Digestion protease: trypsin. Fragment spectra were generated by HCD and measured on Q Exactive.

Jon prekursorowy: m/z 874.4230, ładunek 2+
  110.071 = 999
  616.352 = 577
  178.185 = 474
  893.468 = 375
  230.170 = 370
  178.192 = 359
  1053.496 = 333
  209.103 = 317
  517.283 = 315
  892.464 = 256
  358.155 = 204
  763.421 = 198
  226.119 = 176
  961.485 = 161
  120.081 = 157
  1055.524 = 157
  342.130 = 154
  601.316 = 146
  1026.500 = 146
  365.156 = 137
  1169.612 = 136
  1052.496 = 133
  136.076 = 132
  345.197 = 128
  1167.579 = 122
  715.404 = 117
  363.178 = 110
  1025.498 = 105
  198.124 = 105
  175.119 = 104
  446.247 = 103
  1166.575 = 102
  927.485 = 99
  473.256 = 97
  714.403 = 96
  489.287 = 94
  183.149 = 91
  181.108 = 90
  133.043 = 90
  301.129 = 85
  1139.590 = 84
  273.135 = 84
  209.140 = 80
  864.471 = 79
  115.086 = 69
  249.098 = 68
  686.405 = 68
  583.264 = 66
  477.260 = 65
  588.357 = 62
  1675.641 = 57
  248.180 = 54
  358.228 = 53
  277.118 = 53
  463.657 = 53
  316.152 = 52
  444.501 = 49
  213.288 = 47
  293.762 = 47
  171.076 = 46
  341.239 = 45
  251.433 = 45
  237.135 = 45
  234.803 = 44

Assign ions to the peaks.
358.155 y3 +HAM
583.264 y5 +PQ
345.197 b1 +(+229.16)-D
446.247 b2 +T
517.283 b3 +A
616.352 b4 +V
763.421 b5 +F
892.464 b6 +E
1052.496 b7 +C(+57.02)
489.287 a3
588.357 a4
864.471 a6
363.178 int PQH
110.071 immonium H
120.081 immonium F
133.043 immonium C(cam)
230.170 whole tag

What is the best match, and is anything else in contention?
(+229.16)-DTAVFEC(+57.02)LPQHAM
Reliability: very strong
Alternative assignments: none

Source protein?
Beta-2-glycoprotein 1 (APOH, P02749), residues 168 to 180.

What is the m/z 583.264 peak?
The m/z 583.264 peak is y5, meaning the last 5 residues (PQHAM), charge 1+.